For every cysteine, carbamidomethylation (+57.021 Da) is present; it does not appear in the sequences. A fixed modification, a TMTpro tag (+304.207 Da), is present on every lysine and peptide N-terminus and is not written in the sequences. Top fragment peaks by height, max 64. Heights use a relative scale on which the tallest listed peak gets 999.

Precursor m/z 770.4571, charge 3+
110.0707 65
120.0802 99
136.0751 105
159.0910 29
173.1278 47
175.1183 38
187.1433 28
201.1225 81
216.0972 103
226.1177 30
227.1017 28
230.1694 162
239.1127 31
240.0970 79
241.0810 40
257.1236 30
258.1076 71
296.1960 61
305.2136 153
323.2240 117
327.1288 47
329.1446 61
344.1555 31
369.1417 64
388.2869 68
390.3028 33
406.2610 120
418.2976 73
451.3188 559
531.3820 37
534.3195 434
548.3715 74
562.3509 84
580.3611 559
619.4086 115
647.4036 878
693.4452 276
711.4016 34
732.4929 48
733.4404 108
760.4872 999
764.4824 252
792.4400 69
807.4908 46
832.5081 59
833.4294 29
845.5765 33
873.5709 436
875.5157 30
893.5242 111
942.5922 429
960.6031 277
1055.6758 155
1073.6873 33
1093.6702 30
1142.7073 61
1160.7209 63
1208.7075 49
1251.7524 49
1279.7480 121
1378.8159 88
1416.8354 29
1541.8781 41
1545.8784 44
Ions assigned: y1 451.3188, y2 580.3611, y3 693.4452, y4 764.4824, y5 893.5242, b1 406.2610, b2 534.3195, b3 647.4036, b4 760.4872, b5 873.5709, b6 960.6031, b7 1073.6873, b8 1160.7209, b10 1416.8354, b11 1545.8784, y2-H2O 562.3509, y5-H2O 875.5157, b6-H2O 942.5922, b7-H2O 1055.6758, b8-H2O 1142.7073, a3 619.4086, a4 732.4929, a5 845.5765, internal LS-CO 173.1278, internal LS 201.1225, internal SQ 216.0972, internal QE-H2O 240.0970, internal QQ 257.1236, internal QE 258.1076, internal QEA 329.1446, internal SQQ 344.1555, whole tag 305.2136
Candidates, best first:
- TQILLSLSQQEAIEK [firm, 99%]
Molecular formula: C90[13C]14H179N21[15N]4O32
Calculated monoisotopic mass: 2308.3499 Da
Share of listed intensity explained: 77%
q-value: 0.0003
Protein's organism: Mus musculus
Neutral mass: 2308.349 Da
Residues whose order the peaks leave open: none

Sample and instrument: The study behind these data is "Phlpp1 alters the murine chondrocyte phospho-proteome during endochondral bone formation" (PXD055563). The origin of the sample is Mus musculus. The sample: material: chondrocytes; extract: total protein (unenriched); fraction: 01. Digestion protease: trypsin. MS used: Orbitrap Fusion Lumos.